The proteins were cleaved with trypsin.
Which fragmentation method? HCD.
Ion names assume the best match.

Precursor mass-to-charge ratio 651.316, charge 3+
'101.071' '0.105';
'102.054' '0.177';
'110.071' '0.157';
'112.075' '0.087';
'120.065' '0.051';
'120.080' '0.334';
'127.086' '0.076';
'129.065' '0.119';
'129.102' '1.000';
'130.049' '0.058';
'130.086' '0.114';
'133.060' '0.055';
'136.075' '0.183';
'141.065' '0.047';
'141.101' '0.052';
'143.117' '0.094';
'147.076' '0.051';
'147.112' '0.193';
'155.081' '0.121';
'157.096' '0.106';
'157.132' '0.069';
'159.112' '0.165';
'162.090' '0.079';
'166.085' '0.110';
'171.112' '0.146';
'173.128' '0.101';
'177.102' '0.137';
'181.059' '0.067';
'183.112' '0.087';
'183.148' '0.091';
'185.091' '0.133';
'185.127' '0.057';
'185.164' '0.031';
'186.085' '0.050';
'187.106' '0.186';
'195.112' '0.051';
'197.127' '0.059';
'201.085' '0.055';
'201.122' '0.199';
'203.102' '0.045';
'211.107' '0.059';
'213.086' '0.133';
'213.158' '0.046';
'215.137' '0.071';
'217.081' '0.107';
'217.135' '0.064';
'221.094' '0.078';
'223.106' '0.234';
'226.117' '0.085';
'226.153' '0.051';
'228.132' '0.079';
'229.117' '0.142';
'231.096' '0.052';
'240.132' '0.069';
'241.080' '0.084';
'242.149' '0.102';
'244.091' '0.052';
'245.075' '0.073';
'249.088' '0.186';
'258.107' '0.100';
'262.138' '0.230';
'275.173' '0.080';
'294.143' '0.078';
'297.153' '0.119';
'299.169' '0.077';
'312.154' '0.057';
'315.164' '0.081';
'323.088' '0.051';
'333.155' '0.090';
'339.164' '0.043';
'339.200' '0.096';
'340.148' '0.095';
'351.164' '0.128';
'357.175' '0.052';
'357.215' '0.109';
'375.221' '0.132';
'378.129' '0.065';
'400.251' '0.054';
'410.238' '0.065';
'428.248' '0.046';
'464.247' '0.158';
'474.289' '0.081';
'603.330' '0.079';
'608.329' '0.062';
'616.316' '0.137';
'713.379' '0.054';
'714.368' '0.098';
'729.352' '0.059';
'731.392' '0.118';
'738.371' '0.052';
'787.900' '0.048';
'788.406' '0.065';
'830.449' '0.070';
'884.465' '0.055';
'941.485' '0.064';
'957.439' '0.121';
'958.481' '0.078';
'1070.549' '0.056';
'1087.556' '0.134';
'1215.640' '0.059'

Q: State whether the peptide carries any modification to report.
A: Yes, it bears oxidation on M1.

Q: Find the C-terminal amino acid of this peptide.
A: Lysine (K).

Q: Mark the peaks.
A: 101.07 Imm-Q, 102.05 Imm-E, 129.10 y1-H2O, 130.09 y1-NH3, 147.11 y1, 185.09 b2-CH4SO, 221.09 a2, 249.09 b2, 262.14 y2, 339.16 int(EQV-H2O), 357.18 int(EQV), 357.22 y3-H2O, 375.22 y3, 378.13 b3, 474.29 y4, 603.33 y5, 608.33 y10 2+, 713.38 y6-H2O, 714.37 y6-NH3, 731.39 y6, 738.37 y12 2+, 787.90 y13 2+, 788.41 y13 2+ M+1, 830.45 y7, 941.49 y8-NH3, 1087.56 y9, 1215.64 y10

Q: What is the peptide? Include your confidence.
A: M[Oxidation]TEVEMKEQVQEVLDK, 99%